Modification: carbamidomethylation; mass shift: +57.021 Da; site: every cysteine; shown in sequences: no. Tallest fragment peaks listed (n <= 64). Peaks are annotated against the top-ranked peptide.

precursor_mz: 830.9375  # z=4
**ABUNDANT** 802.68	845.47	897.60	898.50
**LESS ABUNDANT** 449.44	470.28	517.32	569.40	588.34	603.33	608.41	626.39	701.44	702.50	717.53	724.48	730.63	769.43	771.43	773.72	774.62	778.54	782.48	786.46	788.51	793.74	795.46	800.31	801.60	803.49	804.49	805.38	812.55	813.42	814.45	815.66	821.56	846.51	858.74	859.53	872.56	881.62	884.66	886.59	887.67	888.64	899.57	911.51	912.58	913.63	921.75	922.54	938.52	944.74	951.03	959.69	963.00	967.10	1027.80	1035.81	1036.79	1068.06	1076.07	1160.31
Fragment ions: 470.28 y4-H2O, 603.33 b12 2+, 717.53 b14 2+, 802.68 b16 2+, 845.47 y7, 846.51 y7 isotope, 881.62 b18 2+, 887.67 y17 2+, 959.69 b20 2+
Putative peptide: VLEGGEGHDVVLVEIGGTVGDIESLPFLEAIR at M+1
Confidence: 0.40
Next best: something else (0.60)
Neutral mass: 3319.721 Da (M+1 peak)

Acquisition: Protein cleavage by trypsin. The instrument in this experiment was LTQ Orbitrap Velos. Fragments were measured at unit resolution, so match them within 0.5 m/z.